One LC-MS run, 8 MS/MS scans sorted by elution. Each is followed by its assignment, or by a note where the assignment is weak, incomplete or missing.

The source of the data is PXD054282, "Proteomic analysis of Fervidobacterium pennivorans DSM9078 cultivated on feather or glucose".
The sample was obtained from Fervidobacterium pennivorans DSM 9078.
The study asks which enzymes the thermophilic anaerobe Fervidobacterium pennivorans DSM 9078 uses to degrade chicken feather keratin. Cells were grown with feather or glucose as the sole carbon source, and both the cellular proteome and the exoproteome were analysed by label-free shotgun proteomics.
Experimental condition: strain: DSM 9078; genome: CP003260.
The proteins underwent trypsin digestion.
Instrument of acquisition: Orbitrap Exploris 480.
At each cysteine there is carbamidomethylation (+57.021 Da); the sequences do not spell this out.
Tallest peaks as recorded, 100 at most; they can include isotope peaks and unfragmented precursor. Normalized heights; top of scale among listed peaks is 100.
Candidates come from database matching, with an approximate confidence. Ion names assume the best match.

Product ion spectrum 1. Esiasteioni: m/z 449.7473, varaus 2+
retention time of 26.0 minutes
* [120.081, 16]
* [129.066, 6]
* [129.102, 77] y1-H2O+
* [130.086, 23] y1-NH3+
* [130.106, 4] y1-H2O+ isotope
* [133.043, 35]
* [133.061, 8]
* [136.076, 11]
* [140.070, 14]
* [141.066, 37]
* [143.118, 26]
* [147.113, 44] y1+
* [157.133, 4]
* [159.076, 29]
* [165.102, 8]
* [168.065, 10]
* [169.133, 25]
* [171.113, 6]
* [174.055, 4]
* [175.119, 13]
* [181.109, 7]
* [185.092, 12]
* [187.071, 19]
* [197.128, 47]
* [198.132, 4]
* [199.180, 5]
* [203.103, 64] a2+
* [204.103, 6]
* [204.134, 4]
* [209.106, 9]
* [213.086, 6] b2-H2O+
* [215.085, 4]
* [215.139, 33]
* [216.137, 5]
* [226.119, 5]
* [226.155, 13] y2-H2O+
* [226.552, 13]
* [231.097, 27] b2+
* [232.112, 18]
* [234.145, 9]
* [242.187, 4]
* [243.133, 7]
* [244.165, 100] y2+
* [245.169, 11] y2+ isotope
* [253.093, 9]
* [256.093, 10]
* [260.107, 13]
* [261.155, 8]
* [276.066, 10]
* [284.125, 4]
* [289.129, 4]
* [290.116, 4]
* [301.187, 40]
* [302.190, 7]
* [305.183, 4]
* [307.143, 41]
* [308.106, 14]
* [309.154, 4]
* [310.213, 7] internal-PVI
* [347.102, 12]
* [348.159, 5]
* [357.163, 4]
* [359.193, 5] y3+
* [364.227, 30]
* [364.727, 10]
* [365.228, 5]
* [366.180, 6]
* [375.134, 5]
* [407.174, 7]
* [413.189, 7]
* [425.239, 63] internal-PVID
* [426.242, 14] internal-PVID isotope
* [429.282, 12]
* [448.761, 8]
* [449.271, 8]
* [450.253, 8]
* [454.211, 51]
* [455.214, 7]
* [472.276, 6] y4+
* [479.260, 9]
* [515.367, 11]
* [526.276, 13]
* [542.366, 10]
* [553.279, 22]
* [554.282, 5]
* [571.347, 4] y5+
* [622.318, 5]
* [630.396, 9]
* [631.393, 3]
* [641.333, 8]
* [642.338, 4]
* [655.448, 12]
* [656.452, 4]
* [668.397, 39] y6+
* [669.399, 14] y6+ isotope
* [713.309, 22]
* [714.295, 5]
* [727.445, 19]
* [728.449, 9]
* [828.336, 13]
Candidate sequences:
1) TEPVIDPK (confident)
Termini: one end was not made by the enzyme

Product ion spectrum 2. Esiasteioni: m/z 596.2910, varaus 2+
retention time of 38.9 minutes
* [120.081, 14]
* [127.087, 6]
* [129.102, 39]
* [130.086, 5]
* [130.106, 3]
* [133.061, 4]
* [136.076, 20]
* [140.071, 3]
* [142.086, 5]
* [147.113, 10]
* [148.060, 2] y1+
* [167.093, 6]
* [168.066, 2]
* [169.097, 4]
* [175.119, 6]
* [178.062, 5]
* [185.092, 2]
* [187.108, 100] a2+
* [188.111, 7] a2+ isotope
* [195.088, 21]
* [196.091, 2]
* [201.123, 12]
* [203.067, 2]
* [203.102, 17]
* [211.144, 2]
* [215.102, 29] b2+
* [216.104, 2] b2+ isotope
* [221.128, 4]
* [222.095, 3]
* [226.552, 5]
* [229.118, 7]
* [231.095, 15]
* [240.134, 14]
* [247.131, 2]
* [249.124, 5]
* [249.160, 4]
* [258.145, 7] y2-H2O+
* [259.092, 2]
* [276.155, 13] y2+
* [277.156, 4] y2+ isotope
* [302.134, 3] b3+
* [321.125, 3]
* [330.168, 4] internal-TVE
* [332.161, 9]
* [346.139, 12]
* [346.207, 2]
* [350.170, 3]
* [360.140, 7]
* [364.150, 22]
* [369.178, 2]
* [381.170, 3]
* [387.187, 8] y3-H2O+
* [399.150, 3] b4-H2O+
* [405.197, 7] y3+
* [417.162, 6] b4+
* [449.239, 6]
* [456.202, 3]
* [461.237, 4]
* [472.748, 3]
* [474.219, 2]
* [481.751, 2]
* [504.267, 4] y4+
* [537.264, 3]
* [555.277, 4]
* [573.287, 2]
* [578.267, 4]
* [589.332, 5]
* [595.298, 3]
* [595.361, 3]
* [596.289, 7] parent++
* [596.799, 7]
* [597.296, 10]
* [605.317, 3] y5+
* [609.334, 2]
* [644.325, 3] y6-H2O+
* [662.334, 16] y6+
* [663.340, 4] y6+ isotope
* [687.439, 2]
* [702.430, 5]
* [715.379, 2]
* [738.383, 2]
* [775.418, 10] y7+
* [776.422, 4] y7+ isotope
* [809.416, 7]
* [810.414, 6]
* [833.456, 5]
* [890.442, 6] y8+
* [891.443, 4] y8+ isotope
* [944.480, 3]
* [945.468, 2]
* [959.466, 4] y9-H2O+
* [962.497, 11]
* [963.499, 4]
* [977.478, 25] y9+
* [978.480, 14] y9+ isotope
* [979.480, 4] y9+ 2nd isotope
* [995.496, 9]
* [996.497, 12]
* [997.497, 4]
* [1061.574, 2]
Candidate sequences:
1) DVSDIGTVEKE (confident)
Termini: one end was not made by the enzyme

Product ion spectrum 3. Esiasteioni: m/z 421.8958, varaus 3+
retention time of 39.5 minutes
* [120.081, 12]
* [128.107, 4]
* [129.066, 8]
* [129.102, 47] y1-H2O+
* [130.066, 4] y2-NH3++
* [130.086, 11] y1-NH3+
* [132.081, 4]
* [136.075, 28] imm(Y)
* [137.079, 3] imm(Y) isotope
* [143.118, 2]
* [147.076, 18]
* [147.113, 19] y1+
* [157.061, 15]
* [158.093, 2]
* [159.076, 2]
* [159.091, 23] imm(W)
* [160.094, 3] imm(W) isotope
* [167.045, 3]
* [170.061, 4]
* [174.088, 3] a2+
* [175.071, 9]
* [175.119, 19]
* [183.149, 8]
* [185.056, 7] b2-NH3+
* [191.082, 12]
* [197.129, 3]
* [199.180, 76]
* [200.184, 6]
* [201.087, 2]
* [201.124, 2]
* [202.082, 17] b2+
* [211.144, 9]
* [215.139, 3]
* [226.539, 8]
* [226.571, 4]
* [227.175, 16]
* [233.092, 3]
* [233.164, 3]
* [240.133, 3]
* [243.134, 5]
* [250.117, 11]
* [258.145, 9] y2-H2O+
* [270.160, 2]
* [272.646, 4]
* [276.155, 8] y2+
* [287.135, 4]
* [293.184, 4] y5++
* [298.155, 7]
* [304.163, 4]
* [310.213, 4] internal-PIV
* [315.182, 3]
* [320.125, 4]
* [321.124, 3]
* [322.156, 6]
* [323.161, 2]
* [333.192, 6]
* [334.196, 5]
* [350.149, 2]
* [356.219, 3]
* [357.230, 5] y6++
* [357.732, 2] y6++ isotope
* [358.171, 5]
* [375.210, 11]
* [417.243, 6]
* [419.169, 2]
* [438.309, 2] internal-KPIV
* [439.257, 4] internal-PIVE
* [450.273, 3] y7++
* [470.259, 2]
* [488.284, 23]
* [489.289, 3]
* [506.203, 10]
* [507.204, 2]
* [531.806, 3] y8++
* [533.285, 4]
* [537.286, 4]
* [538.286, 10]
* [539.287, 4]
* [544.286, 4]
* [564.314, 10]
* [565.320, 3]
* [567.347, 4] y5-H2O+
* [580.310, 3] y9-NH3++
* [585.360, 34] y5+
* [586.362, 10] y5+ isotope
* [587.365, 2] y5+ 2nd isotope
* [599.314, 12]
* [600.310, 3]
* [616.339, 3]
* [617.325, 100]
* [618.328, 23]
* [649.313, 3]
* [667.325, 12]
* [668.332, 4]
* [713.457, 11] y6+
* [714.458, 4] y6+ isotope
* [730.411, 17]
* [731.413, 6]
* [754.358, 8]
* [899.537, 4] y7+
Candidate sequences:
1) SNYWKPIVEK (confident)
Termini: one end was not made by the enzyme

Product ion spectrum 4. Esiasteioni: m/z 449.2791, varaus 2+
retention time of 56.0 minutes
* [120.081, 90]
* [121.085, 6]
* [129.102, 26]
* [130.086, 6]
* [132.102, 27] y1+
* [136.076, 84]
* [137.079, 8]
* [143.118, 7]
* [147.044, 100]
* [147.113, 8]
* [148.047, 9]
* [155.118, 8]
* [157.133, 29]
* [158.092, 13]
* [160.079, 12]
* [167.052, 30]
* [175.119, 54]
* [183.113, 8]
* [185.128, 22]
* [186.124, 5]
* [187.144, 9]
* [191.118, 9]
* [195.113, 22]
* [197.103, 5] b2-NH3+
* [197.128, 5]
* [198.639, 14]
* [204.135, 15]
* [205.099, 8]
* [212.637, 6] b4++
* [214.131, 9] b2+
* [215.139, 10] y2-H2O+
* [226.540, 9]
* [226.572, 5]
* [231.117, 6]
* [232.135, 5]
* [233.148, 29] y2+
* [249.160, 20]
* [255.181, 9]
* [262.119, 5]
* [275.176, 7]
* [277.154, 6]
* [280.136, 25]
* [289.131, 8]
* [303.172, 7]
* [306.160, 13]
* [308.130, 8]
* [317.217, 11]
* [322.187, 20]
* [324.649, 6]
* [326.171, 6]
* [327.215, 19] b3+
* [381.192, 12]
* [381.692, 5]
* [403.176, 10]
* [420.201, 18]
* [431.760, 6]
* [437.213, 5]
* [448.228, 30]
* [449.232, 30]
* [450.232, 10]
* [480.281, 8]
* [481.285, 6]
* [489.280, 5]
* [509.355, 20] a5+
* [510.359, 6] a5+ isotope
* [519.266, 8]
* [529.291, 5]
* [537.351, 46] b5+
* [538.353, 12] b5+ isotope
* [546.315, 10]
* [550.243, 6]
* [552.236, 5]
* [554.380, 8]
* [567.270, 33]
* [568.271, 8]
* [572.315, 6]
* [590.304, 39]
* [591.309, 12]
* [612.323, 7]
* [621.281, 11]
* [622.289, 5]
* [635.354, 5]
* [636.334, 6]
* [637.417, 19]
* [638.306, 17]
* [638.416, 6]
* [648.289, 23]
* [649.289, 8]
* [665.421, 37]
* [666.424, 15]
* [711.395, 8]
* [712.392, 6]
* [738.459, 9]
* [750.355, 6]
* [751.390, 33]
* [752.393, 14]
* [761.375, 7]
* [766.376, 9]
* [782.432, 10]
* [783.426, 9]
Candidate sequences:
1) GRLPLQTL (leaning)

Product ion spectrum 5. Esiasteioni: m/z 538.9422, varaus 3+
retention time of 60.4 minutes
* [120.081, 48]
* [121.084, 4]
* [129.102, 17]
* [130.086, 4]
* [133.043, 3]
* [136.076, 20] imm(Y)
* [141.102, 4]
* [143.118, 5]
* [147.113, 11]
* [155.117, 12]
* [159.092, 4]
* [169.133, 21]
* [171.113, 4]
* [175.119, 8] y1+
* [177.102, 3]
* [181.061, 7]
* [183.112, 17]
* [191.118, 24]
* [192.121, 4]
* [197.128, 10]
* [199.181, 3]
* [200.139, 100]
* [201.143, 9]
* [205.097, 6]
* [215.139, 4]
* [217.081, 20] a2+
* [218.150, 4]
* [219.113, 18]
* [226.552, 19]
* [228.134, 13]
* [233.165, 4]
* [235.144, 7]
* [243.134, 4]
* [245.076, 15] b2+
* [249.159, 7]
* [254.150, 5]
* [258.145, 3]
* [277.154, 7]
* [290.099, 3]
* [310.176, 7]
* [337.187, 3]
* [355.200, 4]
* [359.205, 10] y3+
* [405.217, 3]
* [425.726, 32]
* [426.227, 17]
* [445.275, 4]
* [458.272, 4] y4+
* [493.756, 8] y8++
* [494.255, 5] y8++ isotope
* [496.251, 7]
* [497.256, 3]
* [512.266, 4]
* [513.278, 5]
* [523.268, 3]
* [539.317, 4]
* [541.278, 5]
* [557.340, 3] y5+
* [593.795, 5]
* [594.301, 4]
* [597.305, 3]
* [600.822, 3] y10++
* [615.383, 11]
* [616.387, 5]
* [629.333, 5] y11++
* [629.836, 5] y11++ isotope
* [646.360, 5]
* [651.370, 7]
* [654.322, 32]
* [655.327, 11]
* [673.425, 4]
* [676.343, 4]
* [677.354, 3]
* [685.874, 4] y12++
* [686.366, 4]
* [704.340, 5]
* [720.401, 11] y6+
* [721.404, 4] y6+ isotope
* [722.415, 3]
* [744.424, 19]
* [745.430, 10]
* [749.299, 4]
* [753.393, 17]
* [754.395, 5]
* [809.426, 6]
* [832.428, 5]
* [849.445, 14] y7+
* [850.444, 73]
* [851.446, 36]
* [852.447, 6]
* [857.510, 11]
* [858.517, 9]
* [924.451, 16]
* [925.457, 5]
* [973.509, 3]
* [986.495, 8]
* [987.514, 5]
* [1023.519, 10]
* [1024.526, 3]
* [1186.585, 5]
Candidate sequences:
1) DELGTIHEYVVPSR (confident)
Termini: one end was not made by the enzyme

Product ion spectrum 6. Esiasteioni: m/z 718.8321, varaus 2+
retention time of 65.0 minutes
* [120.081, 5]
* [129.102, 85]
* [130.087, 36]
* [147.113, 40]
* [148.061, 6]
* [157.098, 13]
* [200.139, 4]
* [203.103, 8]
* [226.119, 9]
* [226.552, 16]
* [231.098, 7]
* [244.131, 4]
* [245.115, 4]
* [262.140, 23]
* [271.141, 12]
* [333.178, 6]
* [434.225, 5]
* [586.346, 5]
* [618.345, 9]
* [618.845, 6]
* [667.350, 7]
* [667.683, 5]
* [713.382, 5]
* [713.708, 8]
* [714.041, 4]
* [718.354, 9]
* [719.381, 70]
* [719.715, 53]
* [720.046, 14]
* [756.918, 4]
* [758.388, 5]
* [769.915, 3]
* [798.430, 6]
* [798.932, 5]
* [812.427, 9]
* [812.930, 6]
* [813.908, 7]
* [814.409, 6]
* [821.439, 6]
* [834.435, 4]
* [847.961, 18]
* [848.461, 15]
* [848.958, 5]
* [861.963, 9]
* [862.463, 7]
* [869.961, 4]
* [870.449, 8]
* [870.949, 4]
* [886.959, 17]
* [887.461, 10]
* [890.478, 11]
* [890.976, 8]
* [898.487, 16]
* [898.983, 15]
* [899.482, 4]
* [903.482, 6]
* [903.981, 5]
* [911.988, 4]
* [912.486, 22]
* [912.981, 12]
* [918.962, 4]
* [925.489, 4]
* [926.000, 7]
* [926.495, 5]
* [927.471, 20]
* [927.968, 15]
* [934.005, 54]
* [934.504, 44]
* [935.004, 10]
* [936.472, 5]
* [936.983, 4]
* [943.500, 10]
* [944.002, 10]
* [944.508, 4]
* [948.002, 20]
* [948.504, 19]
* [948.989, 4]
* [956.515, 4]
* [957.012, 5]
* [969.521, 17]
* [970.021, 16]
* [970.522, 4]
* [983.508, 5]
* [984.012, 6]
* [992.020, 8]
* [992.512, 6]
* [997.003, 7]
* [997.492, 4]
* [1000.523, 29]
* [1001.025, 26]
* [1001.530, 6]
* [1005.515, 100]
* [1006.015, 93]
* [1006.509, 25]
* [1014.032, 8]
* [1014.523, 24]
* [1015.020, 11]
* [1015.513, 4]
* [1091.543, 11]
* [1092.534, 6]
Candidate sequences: unidentified

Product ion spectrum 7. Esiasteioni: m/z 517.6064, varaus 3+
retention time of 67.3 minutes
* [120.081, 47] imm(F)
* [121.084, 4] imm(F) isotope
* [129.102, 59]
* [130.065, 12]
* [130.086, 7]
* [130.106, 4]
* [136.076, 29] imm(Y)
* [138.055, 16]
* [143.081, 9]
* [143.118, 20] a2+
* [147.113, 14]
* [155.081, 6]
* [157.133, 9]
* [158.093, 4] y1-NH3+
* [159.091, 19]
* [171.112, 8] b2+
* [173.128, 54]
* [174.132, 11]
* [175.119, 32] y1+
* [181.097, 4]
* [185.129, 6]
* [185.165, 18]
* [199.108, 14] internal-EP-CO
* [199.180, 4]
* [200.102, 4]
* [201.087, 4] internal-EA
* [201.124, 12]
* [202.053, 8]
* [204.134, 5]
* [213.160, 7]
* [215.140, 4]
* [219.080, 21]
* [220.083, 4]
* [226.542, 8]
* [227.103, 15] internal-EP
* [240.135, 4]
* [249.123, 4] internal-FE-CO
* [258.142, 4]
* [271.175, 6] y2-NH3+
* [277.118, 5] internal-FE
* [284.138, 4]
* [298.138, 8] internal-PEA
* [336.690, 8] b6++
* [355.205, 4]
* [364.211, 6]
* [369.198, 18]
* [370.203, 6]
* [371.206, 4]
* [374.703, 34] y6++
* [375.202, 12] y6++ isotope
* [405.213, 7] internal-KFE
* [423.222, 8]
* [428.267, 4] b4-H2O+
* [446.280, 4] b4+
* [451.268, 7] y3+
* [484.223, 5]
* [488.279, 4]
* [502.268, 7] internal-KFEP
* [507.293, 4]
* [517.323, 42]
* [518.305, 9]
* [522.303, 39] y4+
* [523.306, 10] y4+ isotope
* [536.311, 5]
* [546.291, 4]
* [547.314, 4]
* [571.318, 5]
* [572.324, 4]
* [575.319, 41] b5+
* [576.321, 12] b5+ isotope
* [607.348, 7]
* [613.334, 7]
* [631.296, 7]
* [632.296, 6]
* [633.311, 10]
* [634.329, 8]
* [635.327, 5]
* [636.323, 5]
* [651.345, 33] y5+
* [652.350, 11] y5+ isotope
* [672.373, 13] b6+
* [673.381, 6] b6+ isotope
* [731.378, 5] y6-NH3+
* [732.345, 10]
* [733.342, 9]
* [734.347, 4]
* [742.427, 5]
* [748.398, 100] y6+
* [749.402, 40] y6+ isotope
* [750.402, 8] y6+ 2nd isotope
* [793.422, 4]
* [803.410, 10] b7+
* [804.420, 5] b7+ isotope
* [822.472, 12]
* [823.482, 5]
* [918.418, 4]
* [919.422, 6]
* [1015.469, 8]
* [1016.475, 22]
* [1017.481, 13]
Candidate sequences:
1) GIKFEPMPEAYLR (confident)
Termini: one end was not made by the enzyme

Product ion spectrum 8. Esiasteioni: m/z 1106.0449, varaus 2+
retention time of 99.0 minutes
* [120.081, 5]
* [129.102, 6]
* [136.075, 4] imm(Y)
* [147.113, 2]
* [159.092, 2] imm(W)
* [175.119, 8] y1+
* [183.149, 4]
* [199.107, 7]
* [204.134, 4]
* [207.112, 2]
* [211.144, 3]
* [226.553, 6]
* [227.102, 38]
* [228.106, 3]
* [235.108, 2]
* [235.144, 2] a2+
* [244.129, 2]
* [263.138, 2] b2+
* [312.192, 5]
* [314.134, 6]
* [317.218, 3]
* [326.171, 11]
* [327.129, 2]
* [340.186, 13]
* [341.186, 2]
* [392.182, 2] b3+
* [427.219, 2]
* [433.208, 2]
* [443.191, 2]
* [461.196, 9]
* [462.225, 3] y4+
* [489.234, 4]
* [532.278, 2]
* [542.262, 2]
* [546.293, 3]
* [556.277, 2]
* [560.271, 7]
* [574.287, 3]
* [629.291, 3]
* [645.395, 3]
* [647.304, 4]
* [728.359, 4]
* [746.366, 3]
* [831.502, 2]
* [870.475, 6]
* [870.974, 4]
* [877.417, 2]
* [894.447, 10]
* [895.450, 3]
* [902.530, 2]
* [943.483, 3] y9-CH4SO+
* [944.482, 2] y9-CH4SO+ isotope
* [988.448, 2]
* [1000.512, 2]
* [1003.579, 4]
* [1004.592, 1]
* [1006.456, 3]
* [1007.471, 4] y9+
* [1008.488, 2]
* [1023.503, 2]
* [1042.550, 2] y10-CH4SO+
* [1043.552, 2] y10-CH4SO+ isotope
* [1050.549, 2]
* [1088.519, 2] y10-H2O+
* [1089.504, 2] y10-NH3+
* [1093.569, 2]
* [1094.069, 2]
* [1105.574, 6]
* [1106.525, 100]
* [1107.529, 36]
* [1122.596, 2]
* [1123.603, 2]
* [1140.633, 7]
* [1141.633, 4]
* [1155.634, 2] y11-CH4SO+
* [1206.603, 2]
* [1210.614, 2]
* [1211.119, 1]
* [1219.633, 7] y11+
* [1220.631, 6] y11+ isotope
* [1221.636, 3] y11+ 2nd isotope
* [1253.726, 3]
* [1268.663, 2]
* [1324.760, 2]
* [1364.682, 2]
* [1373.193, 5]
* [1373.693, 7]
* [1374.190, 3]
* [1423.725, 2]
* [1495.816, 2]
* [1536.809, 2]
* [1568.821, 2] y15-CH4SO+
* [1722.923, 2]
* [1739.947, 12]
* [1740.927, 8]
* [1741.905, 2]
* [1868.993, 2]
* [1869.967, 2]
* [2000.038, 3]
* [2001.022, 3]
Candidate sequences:
1) VYEWGNELLVAM(+15.99)VIDATDR via the M+1 peak (leaning)